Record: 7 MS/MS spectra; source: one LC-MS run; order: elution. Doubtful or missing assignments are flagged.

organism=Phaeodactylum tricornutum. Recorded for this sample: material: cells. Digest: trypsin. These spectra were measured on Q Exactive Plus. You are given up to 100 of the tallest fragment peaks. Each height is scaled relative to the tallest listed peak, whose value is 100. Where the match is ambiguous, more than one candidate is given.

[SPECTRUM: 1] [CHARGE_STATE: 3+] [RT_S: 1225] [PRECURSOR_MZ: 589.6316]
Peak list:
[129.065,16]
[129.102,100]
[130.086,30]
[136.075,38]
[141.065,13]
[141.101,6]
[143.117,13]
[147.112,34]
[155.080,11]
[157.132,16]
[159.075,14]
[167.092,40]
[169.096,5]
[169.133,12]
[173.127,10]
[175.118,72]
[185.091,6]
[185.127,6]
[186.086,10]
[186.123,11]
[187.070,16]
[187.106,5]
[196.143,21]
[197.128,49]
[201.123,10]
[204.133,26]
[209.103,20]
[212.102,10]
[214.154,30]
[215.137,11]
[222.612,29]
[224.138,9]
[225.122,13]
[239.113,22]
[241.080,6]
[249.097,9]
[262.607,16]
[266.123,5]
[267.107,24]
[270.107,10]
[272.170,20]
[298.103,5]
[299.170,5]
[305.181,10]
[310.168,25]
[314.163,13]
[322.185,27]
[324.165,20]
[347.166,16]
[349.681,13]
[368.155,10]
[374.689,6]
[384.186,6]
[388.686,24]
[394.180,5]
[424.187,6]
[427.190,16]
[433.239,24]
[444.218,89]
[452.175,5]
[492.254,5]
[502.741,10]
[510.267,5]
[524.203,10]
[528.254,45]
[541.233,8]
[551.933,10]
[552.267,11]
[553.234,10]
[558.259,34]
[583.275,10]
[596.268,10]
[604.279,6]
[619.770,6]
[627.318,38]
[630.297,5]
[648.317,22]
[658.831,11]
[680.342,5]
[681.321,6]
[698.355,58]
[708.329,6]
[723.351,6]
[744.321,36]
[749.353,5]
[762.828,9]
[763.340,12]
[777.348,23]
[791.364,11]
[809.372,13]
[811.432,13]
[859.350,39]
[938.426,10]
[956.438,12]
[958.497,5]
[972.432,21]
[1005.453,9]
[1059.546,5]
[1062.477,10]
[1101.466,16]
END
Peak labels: 147.112 (y1+), 204.133 (y2+), 305.181 (y3+), 433.239 (y5+), 627.318 (y6+), 314.163 (y6++), 698.355 (y7+), 349.681 (y7++), 811.432 (y8+), 958.497 (y9+), 1059.546 (y10+), 658.831 (y13++), 723.351 (y14++), 528.254 (y15+++), 551.933 (y16+++), 185.127 (b2+), 322.185 (b3+), 708.329 (b7+), 809.372 (b8+), 956.438 (b9+), 129.102 (y1-H2O+), 130.086 (y1-NH3+), 186.123 (y2-H2O+), 187.106 (y2-NH3+), 680.342 (y7-H2O+), 681.321 (y7-NH3+), 791.364 (b8-H2O+), 938.426 (b9-H2O+), 157.132 (a2+), 394.180 (int(AH[+57.0215]GA)), 552.267 (y16+++ 13C)
Peptide call: IAHEEGATFIAH[+57.0215]GATGK
Conf.: leaning

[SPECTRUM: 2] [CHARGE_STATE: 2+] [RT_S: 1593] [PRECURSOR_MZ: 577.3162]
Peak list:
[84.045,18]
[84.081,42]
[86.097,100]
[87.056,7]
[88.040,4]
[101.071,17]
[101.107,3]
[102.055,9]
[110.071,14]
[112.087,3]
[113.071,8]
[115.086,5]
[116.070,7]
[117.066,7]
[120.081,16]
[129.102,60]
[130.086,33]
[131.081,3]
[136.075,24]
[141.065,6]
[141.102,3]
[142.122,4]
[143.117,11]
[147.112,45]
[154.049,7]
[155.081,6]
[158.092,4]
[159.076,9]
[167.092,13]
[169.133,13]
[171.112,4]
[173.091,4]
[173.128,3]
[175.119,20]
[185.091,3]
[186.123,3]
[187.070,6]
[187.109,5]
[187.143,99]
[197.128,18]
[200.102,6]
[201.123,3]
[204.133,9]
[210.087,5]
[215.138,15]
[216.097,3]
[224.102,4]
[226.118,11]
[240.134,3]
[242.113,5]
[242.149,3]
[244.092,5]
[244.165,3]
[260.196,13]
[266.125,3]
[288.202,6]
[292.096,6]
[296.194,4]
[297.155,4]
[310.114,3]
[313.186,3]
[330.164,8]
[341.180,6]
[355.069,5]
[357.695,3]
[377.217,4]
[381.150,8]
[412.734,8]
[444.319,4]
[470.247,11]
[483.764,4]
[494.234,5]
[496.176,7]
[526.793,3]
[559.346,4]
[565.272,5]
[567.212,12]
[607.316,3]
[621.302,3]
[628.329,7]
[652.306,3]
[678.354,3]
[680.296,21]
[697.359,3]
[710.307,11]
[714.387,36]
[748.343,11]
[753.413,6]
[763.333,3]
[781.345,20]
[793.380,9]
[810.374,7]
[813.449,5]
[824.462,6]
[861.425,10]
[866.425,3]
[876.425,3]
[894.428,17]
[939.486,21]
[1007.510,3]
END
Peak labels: 147.112 (y1+), 260.196 (y2+), 444.319 (y4+), 559.346 (y5+), 377.217 (y6++), 824.462 (y7+), 412.734 (y7++), 939.486 (y8+), 470.247 (y8++), 526.793 (y9++), 215.138 (b2+), 330.164 (b3+), 710.307 (b6+), 781.345 (b7+), 894.428 (b8+), 1007.510 (b9+), 129.102 (y1-H2O+), 130.086 (y1-NH3+), 197.128 (b2-H2O+), 763.333 (b7-H2O+), 876.425 (b8-H2O+), 187.143 (a2+), 159.076 (int(DA-CO)), 187.070 (int(DA)), 266.125 (int(AH[+57.0215])), 310.114 (int(H[+57.0215]D)), 381.150 (int(DAH[+57.0215])), 494.234 (int(IDAH[+57.0215])), 496.176 (int(DAH[+57.0215]D)), 84.081 (imm. K-NH3), 86.097 (imm. L/I), 88.040 (imm. D), 101.107 (imm. K), 110.071 (imm. H)
Peptide call: TIDAH[+57.0215]DALLK
Conf.: fairly confident
Modified residues: carbamidomethylation on H5
Intensity explained: 56%
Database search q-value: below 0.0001

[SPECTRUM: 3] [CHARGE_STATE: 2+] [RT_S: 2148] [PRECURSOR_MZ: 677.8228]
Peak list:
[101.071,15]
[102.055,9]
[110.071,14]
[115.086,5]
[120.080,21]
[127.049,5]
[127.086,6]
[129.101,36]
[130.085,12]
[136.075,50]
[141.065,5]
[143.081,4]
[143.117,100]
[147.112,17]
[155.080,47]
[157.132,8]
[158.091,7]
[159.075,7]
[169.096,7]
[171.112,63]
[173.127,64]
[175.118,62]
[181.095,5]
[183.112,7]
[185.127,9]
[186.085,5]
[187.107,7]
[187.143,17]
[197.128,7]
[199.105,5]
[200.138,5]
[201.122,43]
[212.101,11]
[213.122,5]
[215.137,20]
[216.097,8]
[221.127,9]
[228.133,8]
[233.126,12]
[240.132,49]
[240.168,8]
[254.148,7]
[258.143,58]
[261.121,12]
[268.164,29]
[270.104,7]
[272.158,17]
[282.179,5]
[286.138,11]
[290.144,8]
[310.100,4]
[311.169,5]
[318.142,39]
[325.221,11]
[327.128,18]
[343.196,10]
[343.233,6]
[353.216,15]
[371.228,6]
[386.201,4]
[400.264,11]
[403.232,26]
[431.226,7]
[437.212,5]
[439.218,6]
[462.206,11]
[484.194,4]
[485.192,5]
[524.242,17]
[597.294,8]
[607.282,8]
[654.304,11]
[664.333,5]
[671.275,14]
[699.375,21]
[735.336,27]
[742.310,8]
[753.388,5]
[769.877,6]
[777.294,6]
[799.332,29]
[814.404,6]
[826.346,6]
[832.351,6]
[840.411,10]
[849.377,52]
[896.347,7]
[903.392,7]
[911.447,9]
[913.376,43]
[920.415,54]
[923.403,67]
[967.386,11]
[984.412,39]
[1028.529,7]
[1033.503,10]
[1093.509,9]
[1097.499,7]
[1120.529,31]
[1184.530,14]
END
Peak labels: 175.118 (y1+), 290.144 (y2+), 437.212 (y3+), 524.242 (y4+), 671.275 (y5+), 742.310 (y6+), 799.332 (y7+), 913.376 (y8+), 984.412 (y9+), 1097.499 (y10+), 1184.530 (y11+), 171.112 (b2+), 258.143 (b3+), 371.228 (b4+), 158.091 (y1-NH3+), 607.282 (y5-CH4SO+), 735.336 (y7-CH4SO+), 849.377 (y8-CH4SO+), 896.347 (y8-NH3+), 920.415 (y9-CH4SO+), 967.386 (y9-NH3+), 484.194 (y9-NH3++), 1033.503 (y10-CH4SO+), 1120.529 (y11-CH4SO+), 240.132 (b3-H2O+), 353.216 (b4-H2O+), 143.117 (a2+), 343.233 (a4+), 254.148 (int(SLA-H2O)), 272.158 (int(SLA)), 386.201 (int(SLAN)), 120.080 (imm. F)
Peptide call: AVSLANGAM[+15.9949]SFDR
Conf.: confident
Modified residues: oxidation on M9
Intensity explained: 47%
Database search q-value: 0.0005

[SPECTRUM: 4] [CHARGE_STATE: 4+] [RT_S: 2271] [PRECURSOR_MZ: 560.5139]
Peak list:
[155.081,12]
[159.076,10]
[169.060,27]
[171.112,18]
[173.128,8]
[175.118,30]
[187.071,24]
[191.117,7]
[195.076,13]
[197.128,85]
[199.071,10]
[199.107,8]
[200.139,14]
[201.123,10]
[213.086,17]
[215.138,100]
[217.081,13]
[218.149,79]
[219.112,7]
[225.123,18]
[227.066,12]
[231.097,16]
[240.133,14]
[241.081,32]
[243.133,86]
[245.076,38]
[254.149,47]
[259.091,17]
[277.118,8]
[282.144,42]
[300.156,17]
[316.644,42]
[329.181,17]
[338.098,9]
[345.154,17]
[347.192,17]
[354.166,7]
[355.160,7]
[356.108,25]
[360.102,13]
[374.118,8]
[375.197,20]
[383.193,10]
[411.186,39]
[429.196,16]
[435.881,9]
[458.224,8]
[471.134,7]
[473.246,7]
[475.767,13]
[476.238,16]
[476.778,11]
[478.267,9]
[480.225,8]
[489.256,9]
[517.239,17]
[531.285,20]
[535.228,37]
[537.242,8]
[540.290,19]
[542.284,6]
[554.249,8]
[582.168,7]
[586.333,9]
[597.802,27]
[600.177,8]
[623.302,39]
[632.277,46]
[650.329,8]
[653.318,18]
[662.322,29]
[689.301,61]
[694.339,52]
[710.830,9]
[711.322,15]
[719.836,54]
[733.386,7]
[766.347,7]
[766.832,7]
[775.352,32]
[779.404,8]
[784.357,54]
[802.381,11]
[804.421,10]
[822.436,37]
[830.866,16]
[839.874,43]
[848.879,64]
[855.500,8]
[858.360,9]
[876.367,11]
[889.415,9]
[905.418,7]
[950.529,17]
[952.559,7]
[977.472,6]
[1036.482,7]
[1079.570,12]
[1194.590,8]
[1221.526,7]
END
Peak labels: 218.149 (y2+), 347.192 (y3+), 476.238 (y4+), 623.302 (y5+), 694.339 (y6+), 822.436 (y7+), 950.529 (y8+), 475.767 (y8++), 1079.570 (y9+), 540.290 (y9++), 1194.590 (y10+), 597.802 (y10++), 662.322 (y11++), 719.836 (y12++), 480.225 (y12+++), 784.357 (y13++), 848.879 (y14++), 905.418 (y15++), 187.071 (b2+), 300.156 (b3+), 429.196 (b4+), 542.284 (b5+), 200.139 (y2-H2O+), 201.123 (y2-NH3+), 329.181 (y3-H2O+), 458.224 (y4-H2O+), 804.421 (y7-H2O+), 531.285 (y9-H2O++), 710.830 (y12-H2O++), 711.322 (y12-NH3++), 775.352 (y13-H2O++), 839.874 (y14-H2O++), 169.060 (b2-H2O+), 282.144 (b3-H2O+), 411.186 (b4-H2O+), 653.318 (b6-H2O+), 159.076 (a2+), 171.112 (int(GL)), 191.117 (int(AF-CO)), 215.138 (int(LE-CO)), 217.081 (int(ED-CO)), 219.112 (int(AF)), 225.123 (int(LE-H2O)), 227.066 (int(ED-H2O)), 231.097 (int(EE-CO)), 241.081 (int(EE-H2O)), 243.133 (int(LE)), 245.076 (int(ED)), 259.091 (int(EE)), 277.118 (int(FE)), 356.108 (int(EED-H2O)), 360.102 (int(DED)), 374.118 (int(EED))
Peptide call: EGLEIEEDEDEKKAFEEAK as its M+1 isotope
Conf.: confident
Modified residues: none
Intensity explained: 65%
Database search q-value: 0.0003

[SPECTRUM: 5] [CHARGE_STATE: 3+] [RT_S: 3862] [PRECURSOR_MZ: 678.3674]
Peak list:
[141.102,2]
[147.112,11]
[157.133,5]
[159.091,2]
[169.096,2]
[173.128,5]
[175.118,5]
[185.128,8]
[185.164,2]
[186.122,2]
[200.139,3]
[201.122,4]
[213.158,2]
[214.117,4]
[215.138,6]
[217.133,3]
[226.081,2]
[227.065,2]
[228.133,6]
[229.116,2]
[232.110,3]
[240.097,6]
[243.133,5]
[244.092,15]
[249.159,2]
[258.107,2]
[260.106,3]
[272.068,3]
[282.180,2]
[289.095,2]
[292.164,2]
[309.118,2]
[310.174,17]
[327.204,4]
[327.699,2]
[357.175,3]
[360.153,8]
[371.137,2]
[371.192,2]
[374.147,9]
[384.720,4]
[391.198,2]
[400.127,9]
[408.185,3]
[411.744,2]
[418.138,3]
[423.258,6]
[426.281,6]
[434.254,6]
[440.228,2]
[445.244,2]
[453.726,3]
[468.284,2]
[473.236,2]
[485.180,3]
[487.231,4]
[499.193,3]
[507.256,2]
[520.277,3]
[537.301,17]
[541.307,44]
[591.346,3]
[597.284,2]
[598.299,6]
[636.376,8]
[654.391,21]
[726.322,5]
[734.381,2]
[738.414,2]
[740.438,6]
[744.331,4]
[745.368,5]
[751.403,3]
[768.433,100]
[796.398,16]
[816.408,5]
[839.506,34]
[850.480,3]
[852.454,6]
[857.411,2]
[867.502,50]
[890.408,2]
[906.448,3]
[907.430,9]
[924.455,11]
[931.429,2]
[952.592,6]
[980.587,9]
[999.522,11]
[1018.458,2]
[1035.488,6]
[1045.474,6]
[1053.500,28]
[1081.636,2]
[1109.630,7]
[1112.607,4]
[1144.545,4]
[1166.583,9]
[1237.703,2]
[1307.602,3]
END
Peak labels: 147.112 (y1+), 310.174 (y2+), 423.258 (y3+), 537.301 (y4+), 796.398 (y6+), 924.455 (y7+), 1053.500 (y8+), 1166.583 (y9+), 426.281 (b3+), 541.307 (b4+), 654.391 (b5+), 327.699 (b5++), 768.433 (b6+), 384.720 (b6++), 867.502 (b7+), 434.254 (b7++), 980.587 (b8+), 1109.630 (b9+), 292.164 (y2-H2O+), 520.277 (y4-NH3+), 907.430 (y7-NH3+), 1035.488 (y8-H2O+), 751.403 (b6-NH3+), 850.480 (b7-NH3+), 740.438 (a6+), 839.506 (a7+), 952.592 (a8+), 1081.636 (a9+), 185.164 (int(LV-CO)), 186.122 (int(NV-CO)), 200.139 (int(LN-CO)), 201.122 (int(DL-CO)), 213.158 (int(LV)), 214.117 (int(NV)), 215.138 (int(IE-CO)), 228.133 (int(LN)), 229.116 (int(DL)), 232.110 (int(C[+57.0215]V-CO)), 240.097 (int(EQ-H2O)), 243.133 (int(IE)), 258.107 (int(EQ)), 260.106 (int(C[+57.0215]V)), 289.095 (int(QC[+57.0215])), 327.204 (int(LNV)), 371.192 (int(IEQ)), 374.147 (int(C[+57.0215]VN)), 391.198 (int(NLY)), 400.127 (int(EQC[+57.0215]-H2O)), 418.138 (int(EQC[+57.0215])), 487.231 (int(C[+57.0215]VNL))
Peptide call: [+57.0215]-RLVDLNVIEQC[+57.0215]VNLYK
Conf.: leaning

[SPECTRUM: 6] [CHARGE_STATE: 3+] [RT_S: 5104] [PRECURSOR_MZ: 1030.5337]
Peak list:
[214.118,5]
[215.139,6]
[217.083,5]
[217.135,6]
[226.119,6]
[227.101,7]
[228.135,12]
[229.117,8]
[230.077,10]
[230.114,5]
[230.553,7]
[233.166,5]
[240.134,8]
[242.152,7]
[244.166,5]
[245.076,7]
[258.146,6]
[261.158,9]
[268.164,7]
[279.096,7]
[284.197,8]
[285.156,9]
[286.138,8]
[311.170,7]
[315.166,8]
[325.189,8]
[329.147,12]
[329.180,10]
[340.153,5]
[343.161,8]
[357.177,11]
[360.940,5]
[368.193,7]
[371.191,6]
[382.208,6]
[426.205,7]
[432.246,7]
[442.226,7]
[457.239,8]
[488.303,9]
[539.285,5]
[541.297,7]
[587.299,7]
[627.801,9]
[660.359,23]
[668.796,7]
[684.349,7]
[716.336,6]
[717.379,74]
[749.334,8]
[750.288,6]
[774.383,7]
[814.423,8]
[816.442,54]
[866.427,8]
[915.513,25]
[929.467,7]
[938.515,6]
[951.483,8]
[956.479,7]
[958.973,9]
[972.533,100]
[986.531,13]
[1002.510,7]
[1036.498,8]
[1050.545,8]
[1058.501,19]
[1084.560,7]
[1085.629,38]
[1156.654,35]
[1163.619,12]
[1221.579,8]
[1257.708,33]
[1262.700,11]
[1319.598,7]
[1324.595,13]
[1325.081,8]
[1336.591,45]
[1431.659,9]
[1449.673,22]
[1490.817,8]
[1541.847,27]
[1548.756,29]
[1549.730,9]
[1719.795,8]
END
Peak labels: 432.246 (y3+), 660.359 (y5+), 717.379 (y6+), 816.442 (y7+), 915.513 (y8+), 972.533 (y9+), 1085.629 (y10+), 1156.654 (y11+), 1257.708 (y12+), 1541.847 (y16+), 587.299 (b5+), 814.423 (b7+), 929.467 (b8+), 1058.501 (b9+), 1221.579 (b10+), 1336.591 (b11+), 668.796 (b11++), 1449.673 (b12+), 1548.756 (b13+), 1719.795 (b16+), 315.166 (y2-H2O+), 1431.659 (b12-H2O+), 716.336 (b12-H2O++), 958.973 (b18-NH3++), 1050.545 (b20-H2O++), 214.118 (int(VGG)), 215.139 (int(LT)), 217.083 (int(DE-CO)), 228.135 (int(IN)), 229.117 (int(DL)), 230.077 (int(ND)), 242.152 (int(ALG)), 245.076 (int(DE)), 258.146 (int(VE[+57.0215]-CO)), 279.096 (int(YD)), 285.156 (int(GGGL)), 286.138 (int(VE[+57.0215])), 329.180 (int(GGLT)), 343.161 (int(IND)), 357.177 (int(EIN)), 371.191 (int(VVGD))
Peptide call: SKIEEINDEYDLVGGGLTALGVVGDLVE[+57.0215]K
Conf.: tentative
Could also be: SKIEEINDEYDLVGGGLTALGVVGD[+57.0215]LVEK, doubtful
Positional isomers that this scan does not fully resolve.

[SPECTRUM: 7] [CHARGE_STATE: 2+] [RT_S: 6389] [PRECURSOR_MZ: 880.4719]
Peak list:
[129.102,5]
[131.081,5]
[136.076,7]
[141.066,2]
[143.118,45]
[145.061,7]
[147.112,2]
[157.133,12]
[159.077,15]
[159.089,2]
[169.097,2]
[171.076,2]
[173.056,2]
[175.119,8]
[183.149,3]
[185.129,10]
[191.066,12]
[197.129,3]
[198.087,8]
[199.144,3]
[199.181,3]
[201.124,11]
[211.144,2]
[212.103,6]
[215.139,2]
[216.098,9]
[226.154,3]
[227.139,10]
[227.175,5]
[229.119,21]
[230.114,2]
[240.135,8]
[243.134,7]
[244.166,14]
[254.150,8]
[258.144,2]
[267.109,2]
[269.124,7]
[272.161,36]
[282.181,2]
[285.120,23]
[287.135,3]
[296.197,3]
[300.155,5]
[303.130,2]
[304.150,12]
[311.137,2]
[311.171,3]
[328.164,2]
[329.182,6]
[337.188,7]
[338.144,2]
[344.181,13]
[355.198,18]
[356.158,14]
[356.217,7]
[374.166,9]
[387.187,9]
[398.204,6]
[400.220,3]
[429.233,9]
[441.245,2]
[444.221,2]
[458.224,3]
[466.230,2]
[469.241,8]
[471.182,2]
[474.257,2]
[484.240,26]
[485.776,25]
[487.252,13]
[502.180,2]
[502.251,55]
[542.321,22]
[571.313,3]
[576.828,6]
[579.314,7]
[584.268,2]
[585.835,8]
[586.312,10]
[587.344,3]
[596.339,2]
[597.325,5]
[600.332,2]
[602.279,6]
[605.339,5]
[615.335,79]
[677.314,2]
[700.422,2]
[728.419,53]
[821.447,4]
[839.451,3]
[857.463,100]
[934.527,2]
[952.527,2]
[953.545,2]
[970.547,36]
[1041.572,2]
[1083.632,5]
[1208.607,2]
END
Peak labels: 191.066 (y2+), 304.150 (y3+), 677.314 (y8+), 272.161 (b2+), 502.251 (b4+), 615.335 (b5+), 728.419 (b6+), 857.463 (b7+), 970.547 (b8+), 1083.632 (b9+), 173.056 (y2-H2O+), 254.150 (b2-H2O+), 355.198 (b3-H2O+), 484.240 (b4-H2O+), 597.325 (b5-H2O+), 839.451 (b7-H2O+), 952.527 (b8-H2O+), 143.118 (a1+), 244.166 (a2+), 474.257 (a4+), 587.344 (a5+), 700.422 (a6+), 131.081 (int(AS-CO)), 141.066 (int(AS-H2O)), 145.061 (int(SG)), 157.133 (int(AL-CO)), 159.077 (int(AS)), 185.129 (int(AL)), 198.087 (int(SGA-H2O)), 199.181 (int(LI-CO)), 201.124 (int(IS)), 212.103 (int(ASA-H2O)), 215.139 (int(EL-CO)), 216.098 (int(SGA)), 227.175 (int(LI)), 229.119 (int(LD)), 230.114 (int(ASA)), 240.135 (int(ISG-H2O)), 243.134 (int(EL)), 258.144 (int(ISG)), 287.135 (int(GASA)), 300.155 (int(ALD)), 303.130 (int(SGAS)), 329.182 (int(ISGA)), 344.181 (int(TEL)), 356.217 (int(ELI)), 387.187 (int(SALD))
Peptide call: [+57.0215]-ITTELIEIISGASALDG
Conf.: leaning